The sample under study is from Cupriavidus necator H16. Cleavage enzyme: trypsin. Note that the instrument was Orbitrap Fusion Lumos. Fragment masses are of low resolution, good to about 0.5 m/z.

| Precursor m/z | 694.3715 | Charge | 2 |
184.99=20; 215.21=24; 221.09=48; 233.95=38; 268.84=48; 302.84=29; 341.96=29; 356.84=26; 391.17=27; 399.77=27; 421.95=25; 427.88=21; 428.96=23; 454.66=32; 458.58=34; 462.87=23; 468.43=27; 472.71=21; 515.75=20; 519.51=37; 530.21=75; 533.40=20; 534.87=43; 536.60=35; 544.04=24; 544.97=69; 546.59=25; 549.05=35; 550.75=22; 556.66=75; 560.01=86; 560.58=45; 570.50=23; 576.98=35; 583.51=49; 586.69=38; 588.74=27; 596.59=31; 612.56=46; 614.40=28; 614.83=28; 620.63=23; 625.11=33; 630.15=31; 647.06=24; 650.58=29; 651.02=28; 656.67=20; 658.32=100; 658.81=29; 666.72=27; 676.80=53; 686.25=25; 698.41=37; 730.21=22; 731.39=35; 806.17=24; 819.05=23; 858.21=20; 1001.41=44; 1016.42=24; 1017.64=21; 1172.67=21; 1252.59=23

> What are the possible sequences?
M(ox)QLNNLKPAAGSK
Confidence: 90%

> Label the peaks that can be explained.
233.95 is y2+, 530.21 is y6+, 658.32 is y7+, 556.66 is y11++, 730.21 is b6+, 858.21 is b7+

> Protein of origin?
Large ribosomal subunit protein uL15 (rplO, Q0K638), residues 1 to 13.

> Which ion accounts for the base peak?
Peak m/z 658.32 -> y7+: the last 7 residues (KPAAGSK), charge 1+.

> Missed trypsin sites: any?
Missed cleavages: none.